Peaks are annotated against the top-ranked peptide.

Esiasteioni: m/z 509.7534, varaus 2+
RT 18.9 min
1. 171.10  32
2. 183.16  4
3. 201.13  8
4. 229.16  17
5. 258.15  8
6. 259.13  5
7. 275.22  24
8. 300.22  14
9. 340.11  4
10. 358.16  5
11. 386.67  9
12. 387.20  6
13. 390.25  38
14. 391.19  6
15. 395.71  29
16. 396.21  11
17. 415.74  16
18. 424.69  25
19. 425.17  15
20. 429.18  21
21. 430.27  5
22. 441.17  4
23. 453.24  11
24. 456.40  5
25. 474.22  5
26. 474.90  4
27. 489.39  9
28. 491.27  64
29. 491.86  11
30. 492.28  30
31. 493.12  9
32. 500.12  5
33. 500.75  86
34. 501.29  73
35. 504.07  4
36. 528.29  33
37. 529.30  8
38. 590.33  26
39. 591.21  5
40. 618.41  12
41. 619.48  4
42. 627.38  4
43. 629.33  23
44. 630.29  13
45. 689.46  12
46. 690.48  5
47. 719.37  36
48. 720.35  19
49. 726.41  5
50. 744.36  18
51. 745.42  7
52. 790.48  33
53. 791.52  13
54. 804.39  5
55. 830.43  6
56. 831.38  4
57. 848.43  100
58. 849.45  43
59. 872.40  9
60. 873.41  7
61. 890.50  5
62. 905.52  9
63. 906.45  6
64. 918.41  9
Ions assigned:
  275.22 y2 +QK
  390.25 y3 +D
  491.27 y4 +T
  590.33 y5 +V
  719.37 y6 +E
  848.43 y7 +E
  424.69 y7²⁺
  171.10 b2 +AV
  300.22 b3 +E
  429.18 b4 +E
  528.29 b5 +V
  629.33 b6 +T
  744.36 b7 +D
  872.40 b8 +Q
  258.15 y2-NH3
  830.43 y7-H2O
  726.41 b7-H2O
  500.75 precursor-H2O²⁺
  391.19 y3 M+1
  430.27 b4 M+1
  529.30 b5 M+1
  591.21 y5 M+1
  720.35 y6 M+1
  745.42 b7 M+1
  849.45 y7 M+1
Peptide candidates:
1. AVEEVTDQK	0.99
Mods: none
Precursor mass error: -5.5 ppm
Bond coverage: 7 of 8
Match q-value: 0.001
Organism: Prymnesium parvum
Neutral mass: 1017.492 Da
Specificity: one end was not made by the enzyme
Order not shown by the fragments: A1-V2

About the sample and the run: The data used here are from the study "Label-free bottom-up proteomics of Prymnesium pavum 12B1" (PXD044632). Source organism: Prymnesium parvum. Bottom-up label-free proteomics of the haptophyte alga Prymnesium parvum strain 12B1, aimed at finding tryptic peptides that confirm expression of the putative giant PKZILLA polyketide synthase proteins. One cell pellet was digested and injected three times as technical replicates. Recorded for this sample: strain: 12B1; material: lyophilized cell pellet; extract: tryptic peptides (urea/SDS lysate). The protease used was trypsin. Setup: Orbitrap Fusion, CID. Fragments were measured at unit resolution, so match them within 0.5 m/z.